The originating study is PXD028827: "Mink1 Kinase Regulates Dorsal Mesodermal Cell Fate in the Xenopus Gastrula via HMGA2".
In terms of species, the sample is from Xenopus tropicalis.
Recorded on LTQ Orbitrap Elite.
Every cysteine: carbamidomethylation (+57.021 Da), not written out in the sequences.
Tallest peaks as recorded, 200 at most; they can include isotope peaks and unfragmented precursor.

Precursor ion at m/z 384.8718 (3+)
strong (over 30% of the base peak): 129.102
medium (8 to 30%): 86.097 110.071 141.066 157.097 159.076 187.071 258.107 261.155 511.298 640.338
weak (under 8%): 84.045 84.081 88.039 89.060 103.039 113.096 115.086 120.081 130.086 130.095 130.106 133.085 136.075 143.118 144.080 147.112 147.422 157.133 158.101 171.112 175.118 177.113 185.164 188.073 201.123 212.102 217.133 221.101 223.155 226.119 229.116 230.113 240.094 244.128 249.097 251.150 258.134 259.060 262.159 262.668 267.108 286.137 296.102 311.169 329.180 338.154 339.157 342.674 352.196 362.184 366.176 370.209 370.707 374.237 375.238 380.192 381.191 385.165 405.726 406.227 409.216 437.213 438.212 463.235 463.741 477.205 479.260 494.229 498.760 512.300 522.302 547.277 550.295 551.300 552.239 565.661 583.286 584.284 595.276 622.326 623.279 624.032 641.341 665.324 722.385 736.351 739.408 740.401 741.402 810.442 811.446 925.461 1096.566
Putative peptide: GVAN[Deamidated]AVEHINK
Certainty: 99%
PTMs: deamidation on N4; Molecular formula: C49H81N15O17; Error: +0.1 ppm; Share of listed intensity explained: 81%
Interpreted peaks: 84.045 (immonium E-H2O); 84.081 (immonium K-NH3); 86.097 (immonium L/I); 110.071 (immonium H); 129.102 (a2); 130.086 (y1-NH3); 130.106 (a2 iso1); 143.118 (internal VA-CO); 147.112 (y1); 157.097 (b2); 158.101 (b2 iso1); 159.076 (internal AN[Deamidated]-CO); 171.112 (internal VA); 187.071 (internal AN[Deamidated]); 188.073 (internal AN[Deamidated] iso1); 201.123 (internal VE-CO); 223.155 (internal HI-CO); 229.116 (internal VE); 244.128 (y2-NH3); 249.097 (internal EH-H2O); 251.150 (internal HI); 258.107 (internal AN[Deamidated]A); 261.155 (y2); 262.159 (y2 iso1); 267.108 (internal EH); 286.137 (internal VAN[Deamidated]); 362.184 (internal EHI-H2O); 366.176 (internal VEH); 370.209 (y6(2+)); 370.707 (y6(2+) iso1); 374.237 (y3); 375.238 (y3 iso1); 380.192 (internal EHI); 381.191 (internal EHI iso1); 405.726 (y7(2+)); 406.227 (y7(2+) iso1); 437.213 (internal AVEH); 438.212 (internal AVEH iso1); 463.235 (y8(2+)); 463.741 (y8(2+) iso1); 479.260 (internal VEHI); 494.229 (internal EHIN); 498.760 (y9(2+)); 511.298 (y4); 512.300 (y4 iso1); 622.326 (y5-H2O); 640.338 (y5); 641.341 (y5 iso1); 722.385 (y6-NH3); 739.408 (y6); 740.401 (y6 iso1); 810.442 (y7); 811.446 (y7 iso1); 925.461 (y8)